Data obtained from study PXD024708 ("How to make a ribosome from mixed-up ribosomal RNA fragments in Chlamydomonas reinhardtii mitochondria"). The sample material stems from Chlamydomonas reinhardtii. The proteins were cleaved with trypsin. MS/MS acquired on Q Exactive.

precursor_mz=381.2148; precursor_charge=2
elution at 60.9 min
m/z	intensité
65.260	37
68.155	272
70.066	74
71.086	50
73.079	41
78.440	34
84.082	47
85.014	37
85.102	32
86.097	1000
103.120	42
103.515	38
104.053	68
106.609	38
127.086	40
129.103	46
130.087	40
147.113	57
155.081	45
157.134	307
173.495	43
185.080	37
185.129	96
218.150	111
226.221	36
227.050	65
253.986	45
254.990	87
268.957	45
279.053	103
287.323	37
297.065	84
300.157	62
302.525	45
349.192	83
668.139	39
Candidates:
1. LALDMAK: highly likely
PTMs: none | Formula: C33H60N8O10S | Calculated mass: 760.4153 Da | Backbone bonds with an ion: 4 of 6 | Protein match: Uncharacterized protein (CHLRE_17g696550v5, A0A2K3CNM3) | Location: 111-117 | Neutral mass: 760.415 Da
Fragment annotation: 84.082: imm(K-NH3) | 86.097: imm(L/I) | 104.053: imm(M) | 129.103: y1-H2O | 130.087: y1-NH3 | 147.113: y1 | 157.134: a2 | 185.129: b2 | 218.150: y2 | 300.157: int(ALD) | 349.192: y3